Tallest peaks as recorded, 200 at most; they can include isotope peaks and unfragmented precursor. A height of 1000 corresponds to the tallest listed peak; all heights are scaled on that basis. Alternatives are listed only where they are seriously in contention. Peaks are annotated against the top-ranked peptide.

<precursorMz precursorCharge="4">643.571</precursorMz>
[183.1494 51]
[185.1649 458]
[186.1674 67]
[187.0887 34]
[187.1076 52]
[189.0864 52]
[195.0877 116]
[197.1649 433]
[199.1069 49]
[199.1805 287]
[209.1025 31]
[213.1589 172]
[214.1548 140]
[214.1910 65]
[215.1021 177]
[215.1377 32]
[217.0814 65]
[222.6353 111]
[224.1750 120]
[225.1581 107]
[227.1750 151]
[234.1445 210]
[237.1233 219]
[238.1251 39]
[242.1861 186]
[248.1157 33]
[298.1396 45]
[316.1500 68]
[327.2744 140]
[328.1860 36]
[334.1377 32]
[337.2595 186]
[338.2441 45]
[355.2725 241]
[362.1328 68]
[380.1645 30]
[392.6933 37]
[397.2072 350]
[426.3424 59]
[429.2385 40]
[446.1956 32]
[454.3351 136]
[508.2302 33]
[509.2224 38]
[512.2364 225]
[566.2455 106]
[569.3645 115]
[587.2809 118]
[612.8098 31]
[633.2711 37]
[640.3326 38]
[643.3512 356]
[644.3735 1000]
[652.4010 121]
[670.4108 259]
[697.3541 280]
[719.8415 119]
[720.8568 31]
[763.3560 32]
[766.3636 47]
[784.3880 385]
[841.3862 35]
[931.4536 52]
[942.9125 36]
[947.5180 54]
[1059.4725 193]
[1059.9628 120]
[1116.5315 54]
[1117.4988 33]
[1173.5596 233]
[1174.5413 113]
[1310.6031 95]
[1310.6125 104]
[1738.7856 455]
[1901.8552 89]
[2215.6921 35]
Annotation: 185.1649 int. IV-CO, 186.1674 int. IV-CO+i, 187.1076 int. VD-CO, 189.0864 int. DT-CO, 195.0877 int. HG, 199.1069 y3²⁺, 199.1805 int. II-CO, 209.1025 int. AH, 213.1589 int. IV, 214.1910 a2, 215.1021 int. VD, 217.0814 int. DT, 224.1750 b2-H2O, 225.1581 b2-NH3, 227.1750 int. II, 234.1445 y2, 242.1861 b2, 298.1396 int. VDT-H2O, 316.1500 int. VDT, 327.2744 a3, 328.1860 int. IVD, 337.2595 b3-H2O, 338.2441 b3-NH3, 355.2725 b3, 392.6933 y7²⁺, 397.2072 y3, 426.3424 a4, 454.3351 b4, 512.2364 y4, 569.3645 b5, 587.2809 y12²⁺, 640.3326 y5, 652.4010 b6-H2O, 670.4108 b6, 697.3541 y6, 719.8415 y15²⁺, 766.3636 y7-H2O, 784.3880 y7, 841.3862 y17²⁺, 931.4536 y8, 942.9125 y19-NH3²⁺, 947.5180 b9, 1059.4725 y21²⁺, 1116.5315 y11, 1173.5596 y12, 1310.6125 y13, 1738.7856 y18, 1901.8552 y19
Matches:
#1 KIIVDTYGGWGAHGGGAFSGKDYSK: almost certain
PTMs: none; Chemical formula: C117H171N31O35; Calculated mass: 2570.2554 Da; Bond coverage: 19 of 24; Observed mass: 2570.255 Da

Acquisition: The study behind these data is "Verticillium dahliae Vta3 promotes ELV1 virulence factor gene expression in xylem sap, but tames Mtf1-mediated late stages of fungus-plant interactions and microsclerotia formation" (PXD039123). This sample is of Verticillium dahliae JR2 origin. Sample details: strain: JR2; material: mycelium; medium: potato dextrose medium; time: 5 days growth; extract: GFP-Trap pull-down eluate. Digestion protease: trypsin. The experiment used Q Exactive HF as its mass spectrometer. Processing: isotope clusters collapsed and converted to charge 1; other peaks left as measured.